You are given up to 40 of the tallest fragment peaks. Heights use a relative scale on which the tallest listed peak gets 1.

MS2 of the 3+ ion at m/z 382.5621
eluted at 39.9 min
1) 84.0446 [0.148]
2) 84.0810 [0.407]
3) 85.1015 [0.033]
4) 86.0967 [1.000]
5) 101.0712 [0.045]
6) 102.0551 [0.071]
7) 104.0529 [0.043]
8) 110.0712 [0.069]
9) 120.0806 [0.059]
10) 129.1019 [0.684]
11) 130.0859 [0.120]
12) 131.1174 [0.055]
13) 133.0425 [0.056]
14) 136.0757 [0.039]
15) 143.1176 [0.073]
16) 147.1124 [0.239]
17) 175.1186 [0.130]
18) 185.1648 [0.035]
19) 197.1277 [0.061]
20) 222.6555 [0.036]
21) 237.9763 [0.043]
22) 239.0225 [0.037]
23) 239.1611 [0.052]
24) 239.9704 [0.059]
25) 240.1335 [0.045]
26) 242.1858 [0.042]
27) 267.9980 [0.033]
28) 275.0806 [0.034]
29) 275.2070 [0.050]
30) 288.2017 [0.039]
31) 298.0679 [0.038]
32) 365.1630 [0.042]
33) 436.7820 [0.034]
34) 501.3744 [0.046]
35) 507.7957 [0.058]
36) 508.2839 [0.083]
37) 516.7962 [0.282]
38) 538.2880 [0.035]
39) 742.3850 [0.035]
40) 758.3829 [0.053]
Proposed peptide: LC(cam)NEKLLKK, probability 99%
PTMs: carbamidomethylation on C2
Formula: C50H92N14O14S
Calculated mass: 1144.6638 Da
Matched intensity: 75%
Taxon: Homo sapiens
Neutral mass: 1144.664 Da
Residues the ladder does not order: N3-K5
Assignments:
y(1)	147.1124
y(2)	275.2070
y(4)	501.3744
y(7)++	436.7820
y(8)++	516.7962
b(6)	758.3829
y(1)-H2O	129.1019
y(1)-NH3	130.0859
y(8)-H2O++	507.7957
y(8)-NH3++	508.2839
internal KL	242.1858
internal C(cam)N	275.0806
imm E-H2O	84.0446
imm K-NH3	84.0810
imm L/I	86.0967
imm E	102.0551
imm C(cam)	133.0425

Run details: Species listed for the study: Homo sapiens and Mus musculus. The protease here was trypsin. Tandem mass spectra were obtained on Q Exactive.